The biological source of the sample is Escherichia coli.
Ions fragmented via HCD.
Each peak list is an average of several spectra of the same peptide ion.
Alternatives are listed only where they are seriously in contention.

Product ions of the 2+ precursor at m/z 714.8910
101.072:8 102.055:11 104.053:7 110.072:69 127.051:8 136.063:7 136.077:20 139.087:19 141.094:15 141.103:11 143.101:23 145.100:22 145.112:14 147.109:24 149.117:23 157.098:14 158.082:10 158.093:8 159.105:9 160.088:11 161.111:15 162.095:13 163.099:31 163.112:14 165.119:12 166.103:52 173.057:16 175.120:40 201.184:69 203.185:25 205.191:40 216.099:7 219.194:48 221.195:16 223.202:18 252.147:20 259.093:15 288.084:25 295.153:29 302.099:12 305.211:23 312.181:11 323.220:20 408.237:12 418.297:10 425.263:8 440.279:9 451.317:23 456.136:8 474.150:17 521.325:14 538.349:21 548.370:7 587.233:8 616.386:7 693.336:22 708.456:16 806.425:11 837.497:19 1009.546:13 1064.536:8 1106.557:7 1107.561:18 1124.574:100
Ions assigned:
y1	175.120
y2	312.181
y3	425.263
y4	538.349
y6	708.456
y7	837.497
y9	1009.546
y1-NH3	158.093
y2-NH3	295.153
y3-NH3	408.237
y4-NH3	521.325
internal-GDE	302.099
immonium E	102.055
immonium H	110.072
intact tag	305.211
Peptide: [iTRAQ8plex]-DGDEGILLHR
Certainty: 99%
Share of listed intensity explained: 24% | Protein: Citrate synthase (gltA, P0ABH7) | Location: 61-70